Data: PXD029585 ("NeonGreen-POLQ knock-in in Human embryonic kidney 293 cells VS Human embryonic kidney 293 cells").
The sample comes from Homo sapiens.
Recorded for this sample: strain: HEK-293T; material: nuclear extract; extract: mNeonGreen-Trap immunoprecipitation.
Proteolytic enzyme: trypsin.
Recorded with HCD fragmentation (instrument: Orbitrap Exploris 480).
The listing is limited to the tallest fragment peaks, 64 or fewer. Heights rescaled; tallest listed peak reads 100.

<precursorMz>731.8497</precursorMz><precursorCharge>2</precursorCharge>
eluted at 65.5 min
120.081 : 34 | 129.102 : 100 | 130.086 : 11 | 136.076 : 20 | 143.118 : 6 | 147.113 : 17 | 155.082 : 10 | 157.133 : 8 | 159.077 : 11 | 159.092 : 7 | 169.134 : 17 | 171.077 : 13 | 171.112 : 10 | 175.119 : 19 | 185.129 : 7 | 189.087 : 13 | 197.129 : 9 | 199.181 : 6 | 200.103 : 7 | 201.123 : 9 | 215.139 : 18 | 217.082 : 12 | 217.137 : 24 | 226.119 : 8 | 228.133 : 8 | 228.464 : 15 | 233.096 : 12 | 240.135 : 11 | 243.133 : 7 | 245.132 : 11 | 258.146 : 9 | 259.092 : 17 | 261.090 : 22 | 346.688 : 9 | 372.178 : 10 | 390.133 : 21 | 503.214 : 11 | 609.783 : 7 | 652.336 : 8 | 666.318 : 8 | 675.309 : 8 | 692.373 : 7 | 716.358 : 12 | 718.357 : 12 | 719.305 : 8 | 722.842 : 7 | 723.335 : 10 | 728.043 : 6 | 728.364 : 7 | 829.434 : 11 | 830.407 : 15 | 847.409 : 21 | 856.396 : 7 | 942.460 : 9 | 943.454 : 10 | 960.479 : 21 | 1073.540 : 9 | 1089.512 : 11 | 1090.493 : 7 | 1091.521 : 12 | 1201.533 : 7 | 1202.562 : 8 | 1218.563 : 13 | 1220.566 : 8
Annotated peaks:
mz,ion
147.113,y1
716.358,y6
847.409,y7
960.479,y8
1089.512,y9
1218.563,y10
609.783,y10^2
675.309,y11^2
245.132,b2
503.214,b4
1091.521,b9
1202.562,b10
129.102,y1-H2O
130.086,y1-NH3
942.460,y8-H2O
943.454,y8-NH3
1201.533,y10-NH3
217.137,a2
722.842,precursor-H2O^2
723.335,precursor-NH3^2
372.178,int(EEI)
390.133,int(MEE)
Leading candidate: LMEEIMSEKE(-h2o)NK
Match confidence: doubtful
Lower-ranked matches: LMEEIMS(-h2o)EKENK [doubtful]; LMEEIMSE(-h2o)KENK [doubtful]
Localization is not certain.
Measured neutral mass: 1461.685 Da